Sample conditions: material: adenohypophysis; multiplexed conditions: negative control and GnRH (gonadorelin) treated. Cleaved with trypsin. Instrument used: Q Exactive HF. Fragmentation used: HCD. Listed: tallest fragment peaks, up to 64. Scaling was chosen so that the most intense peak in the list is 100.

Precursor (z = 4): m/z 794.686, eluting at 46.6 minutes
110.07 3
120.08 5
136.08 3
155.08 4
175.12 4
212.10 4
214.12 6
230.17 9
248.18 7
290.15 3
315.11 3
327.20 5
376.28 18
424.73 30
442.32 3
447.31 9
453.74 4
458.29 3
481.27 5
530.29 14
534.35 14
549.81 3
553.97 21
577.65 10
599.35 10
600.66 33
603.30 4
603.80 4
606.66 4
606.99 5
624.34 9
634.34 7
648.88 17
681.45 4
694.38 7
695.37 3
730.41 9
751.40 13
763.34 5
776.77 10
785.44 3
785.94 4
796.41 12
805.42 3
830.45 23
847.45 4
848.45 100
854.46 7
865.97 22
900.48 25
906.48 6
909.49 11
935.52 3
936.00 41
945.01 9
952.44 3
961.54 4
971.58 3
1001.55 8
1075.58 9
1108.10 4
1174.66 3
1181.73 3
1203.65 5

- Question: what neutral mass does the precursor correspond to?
  3174.715 Da. Working: subtract the proton mass 1.00728 from the m/z, then multiply by 4.

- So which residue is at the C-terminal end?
  Residue: lysine (K).

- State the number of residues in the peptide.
  Residue count: 23.

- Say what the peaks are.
  - 376.28: y1
- 447.31: y2
- 534.35: y3
- 694.38: y4
- 751.40: y5
- 848.45: y6
- 424.73: y6++
- 961.54: y7
- 481.27: y7++
- 1075.58: y8
- 1174.66: y9
- 549.81: b5++
- 599.35: b6++
- 648.88: b7++
- 730.41: b8++
- 530.29: b9+++
- 830.45: b10++
- 553.97: b10+++
- 865.97: b11++
- 577.65: b11+++
- 909.49: b12++
- 606.66: b12+++
- 945.01: b13++
- 1001.55: b14++
- 1108.10: b16++
- 776.77: b17+++
- 785.44: y14-H2O++
- 785.94: b9-H2O++
- 900.48: b12-H2O++
- 936.00: b13-H2O++
- 155.08: PG internal
- 214.12: VN internal
- 315.11: PGC(+57.02) internal
- 327.20: IVN internal
- 110.07: imm. H
- 136.08: imm. Y
- 230.17: whole tag
- 606.99: b12+++ isotope

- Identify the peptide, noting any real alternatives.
  1. (+229.16)-NK(+229.16)HEMVVYEAASAIVNLPGC(+57.02)SAK(+229.16) | 0.99

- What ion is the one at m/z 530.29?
  The signal at m/z 530.29 corresponds to b9+++, namely the first 9 residues (NKHEMVVYE), charge 3+.

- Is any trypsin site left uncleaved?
  Yes: after K2 (1 in all).

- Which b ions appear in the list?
  b5, b6, b7, b8, b9, b10, b11, b12, b13, b14, b16 and b17.

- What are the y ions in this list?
  y1, y2, y3, y4, y5, y6, y7, y8 and y9.